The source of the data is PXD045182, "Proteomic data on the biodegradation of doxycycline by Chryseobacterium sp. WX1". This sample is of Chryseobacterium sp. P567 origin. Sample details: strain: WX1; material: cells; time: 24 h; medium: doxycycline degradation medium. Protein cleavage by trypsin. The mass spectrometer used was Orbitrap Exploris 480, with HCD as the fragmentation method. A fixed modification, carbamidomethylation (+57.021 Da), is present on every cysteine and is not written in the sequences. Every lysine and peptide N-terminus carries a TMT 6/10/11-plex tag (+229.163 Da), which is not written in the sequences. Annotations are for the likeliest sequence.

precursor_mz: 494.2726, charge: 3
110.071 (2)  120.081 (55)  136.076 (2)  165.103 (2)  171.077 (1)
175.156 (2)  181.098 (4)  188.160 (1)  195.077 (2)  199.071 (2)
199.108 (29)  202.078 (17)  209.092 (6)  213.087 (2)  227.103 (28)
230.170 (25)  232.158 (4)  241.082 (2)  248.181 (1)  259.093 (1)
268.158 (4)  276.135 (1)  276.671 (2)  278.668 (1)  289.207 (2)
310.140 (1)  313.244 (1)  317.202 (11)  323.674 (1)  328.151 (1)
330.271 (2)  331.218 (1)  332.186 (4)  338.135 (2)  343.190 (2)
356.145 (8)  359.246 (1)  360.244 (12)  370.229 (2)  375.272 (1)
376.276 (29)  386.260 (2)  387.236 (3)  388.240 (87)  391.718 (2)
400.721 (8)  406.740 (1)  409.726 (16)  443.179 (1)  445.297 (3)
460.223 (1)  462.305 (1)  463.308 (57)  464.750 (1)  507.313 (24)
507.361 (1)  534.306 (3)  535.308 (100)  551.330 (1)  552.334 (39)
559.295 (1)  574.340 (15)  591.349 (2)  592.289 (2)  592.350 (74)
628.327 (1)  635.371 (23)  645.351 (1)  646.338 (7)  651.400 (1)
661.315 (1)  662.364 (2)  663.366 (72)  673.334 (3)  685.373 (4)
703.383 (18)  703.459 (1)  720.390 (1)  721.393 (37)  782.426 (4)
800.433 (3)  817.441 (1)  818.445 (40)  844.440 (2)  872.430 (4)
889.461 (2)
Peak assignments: 376.276 -> y1+, 463.308 -> y2+, 232.158 -> y2++, 592.350 -> y3+, 721.393 -> y4+, 818.445 -> y5+, 409.726 -> y5++, 317.202 -> b1+, 388.240 -> b2+, 535.308 -> b3+, 663.366 -> b4+, 889.461 -> b6+, 359.246 -> y1-NH3+, 445.297 -> y2-H2O+, 574.340 -> y3-H2O+, 703.383 -> y4-H2O+, 800.433 -> y5-H2O+, 400.721 -> y5-H2O++, 464.750 -> y6-H2O++, 370.229 -> b2-H2O+, 645.351 -> b4-H2O+, 646.338 -> b4-NH3+, 872.430 -> b6-NH3+, 289.207 -> a1+, 360.244 -> a2+, 507.313 -> a3+, 635.371 -> a4+, 199.108 -> PE-CO internal, 209.092 -> PE-H2O internal, 227.103 -> PE internal, 241.082 -> EE-H2O internal, 259.093 -> EE internal, 276.135 -> FQ internal, 338.135 -> PEE-H2O internal, 356.145 -> PEE internal, 443.179 -> PEES internal, 120.081 -> imm. F, 230.170 -> cleaved tag
Best candidate: SAFQPEESK
Assignment confidence: very strong
Molecular formula: C60[13C]8H107N13[15N]2O21 | Bond coverage: 8 of 8 | Order not fixed by the main ion series: none